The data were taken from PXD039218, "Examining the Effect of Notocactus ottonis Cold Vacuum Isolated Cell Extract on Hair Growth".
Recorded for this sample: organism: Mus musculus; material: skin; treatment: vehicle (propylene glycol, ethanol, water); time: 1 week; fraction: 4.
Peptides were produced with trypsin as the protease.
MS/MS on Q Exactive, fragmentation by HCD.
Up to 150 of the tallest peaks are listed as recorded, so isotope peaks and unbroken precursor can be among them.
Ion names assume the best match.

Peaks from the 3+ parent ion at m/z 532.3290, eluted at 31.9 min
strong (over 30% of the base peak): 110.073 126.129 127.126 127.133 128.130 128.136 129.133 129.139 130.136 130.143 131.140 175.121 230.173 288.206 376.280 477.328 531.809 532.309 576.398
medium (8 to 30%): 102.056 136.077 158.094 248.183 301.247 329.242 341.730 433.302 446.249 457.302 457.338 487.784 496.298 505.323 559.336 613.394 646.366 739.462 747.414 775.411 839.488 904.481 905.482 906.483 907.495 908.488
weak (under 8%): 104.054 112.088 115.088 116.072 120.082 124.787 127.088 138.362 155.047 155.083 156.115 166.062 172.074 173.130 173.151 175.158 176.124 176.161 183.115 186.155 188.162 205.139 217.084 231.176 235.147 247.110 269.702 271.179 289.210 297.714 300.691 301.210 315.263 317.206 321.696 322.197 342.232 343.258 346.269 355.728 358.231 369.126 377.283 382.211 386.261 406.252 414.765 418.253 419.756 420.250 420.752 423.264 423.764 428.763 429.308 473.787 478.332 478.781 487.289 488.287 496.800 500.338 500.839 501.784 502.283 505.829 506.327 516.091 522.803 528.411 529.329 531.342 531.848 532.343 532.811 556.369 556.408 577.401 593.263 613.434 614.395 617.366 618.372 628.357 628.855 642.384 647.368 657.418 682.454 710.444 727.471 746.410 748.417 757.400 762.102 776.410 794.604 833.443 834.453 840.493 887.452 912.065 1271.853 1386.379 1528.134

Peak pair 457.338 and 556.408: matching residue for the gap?
Observed 99.070, residue mass 99.068, matched to valine (V).

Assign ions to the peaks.
376.280 [y1 +K(tmt)], 477.328 [y2 +T], 576.398 [y3 +V], 739.462 [y4 +Y], 457.338 [b2 +VK(tmt)], 556.408 [b3 +V], 613.434 [b4 +G], 727.471 [b5 +N], 428.763 [b6^2+ +E], 269.702 [b3-H2O^2+], 710.444 [b5-NH3], 355.728 [b5-NH3^2+], 839.488 [b6-NH3], 419.756 [b6-H2O^2+], 420.250 [b6-NH3^2+], 501.784 [b7-NH3^2+], 528.411 [a3], 102.056 [imm. E], 136.077 [imm. Y], 230.173 [intact tag], 126.129 [tag reporter], 127.126 [tag reporter], 127.133 [tag reporter], 128.130 [tag reporter], 128.136 [tag reporter], 129.133 [tag reporter], 129.139 [tag reporter], 130.136 [tag reporter], 130.143 [tag reporter], 131.140 [tag reporter], 231.176 [intact tag M+1], 377.283 [y1 M+1], 420.752 [b6-NH3^2+ M+1], 478.332 [y2 M+1], 502.283 [b7-NH3^2+ M+1], 577.401 [y3 M+1], 840.493 [b6-NH3 M+1]

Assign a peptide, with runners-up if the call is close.
1. VK(tmt)VGNEYVTK(tmt)	99%

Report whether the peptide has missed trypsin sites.
The count is 1, after K2.

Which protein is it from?
Myosin-2 (Myh2, G3UW82, Mus musculus), residues 407 to 416 (other genes whose proteins hold it: 7).